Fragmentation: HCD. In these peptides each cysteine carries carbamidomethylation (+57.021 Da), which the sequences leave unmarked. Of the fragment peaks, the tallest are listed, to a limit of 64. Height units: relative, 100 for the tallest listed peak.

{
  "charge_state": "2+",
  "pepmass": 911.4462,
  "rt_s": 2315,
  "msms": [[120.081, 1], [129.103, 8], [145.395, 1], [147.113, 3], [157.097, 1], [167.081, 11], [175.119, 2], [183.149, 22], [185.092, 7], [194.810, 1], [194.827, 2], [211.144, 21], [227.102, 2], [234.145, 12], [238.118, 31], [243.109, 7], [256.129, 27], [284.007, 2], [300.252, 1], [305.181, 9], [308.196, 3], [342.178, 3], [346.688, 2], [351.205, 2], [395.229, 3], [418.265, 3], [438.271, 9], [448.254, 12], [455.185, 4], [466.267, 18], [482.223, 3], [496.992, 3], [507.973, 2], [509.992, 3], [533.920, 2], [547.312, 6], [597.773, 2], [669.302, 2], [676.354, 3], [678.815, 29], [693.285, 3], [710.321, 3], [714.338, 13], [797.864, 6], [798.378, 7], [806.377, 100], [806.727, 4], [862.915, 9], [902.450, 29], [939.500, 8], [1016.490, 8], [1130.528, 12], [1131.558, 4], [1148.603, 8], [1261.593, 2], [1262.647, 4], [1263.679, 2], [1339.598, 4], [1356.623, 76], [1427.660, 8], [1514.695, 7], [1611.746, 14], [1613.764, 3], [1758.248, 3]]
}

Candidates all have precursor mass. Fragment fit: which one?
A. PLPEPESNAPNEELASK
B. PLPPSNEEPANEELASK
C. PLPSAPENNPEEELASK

C, PLPSAPENNPEEELASK. Ion types: b and y; matched: 12 for A, 12 for B and 21 for C.

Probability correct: 0.99
Explained peaks: y1 147.113 | y2 234.145 | y3 305.181 | y4 418.265 | y5 547.312 | y6 676.354 | y8 902.450 | y9 1016.490 | y10 1130.528 | y12 1356.623 | y12^2 678.815 | y13 1427.660 | y13^2 714.338 | y14 1514.695 | y15 1611.746 | y15^2 806.377 | y16^2 862.915 | b2 211.144 | b3 308.196 | b4 395.229 | b5 466.267 | y1-H2O 129.103 | y12-NH3 1339.598 | y15-NH3^2 797.864 | b5-H2O 448.254 | a2 183.149 | a5 438.271 | int PS-CO 157.097 | int PS-H2O 167.081 | int PS 185.092 | int PE 227.102 | int PSA-H2O 238.118 | int PSA 256.129 | int PENN 455.185 | int PSAPE 482.223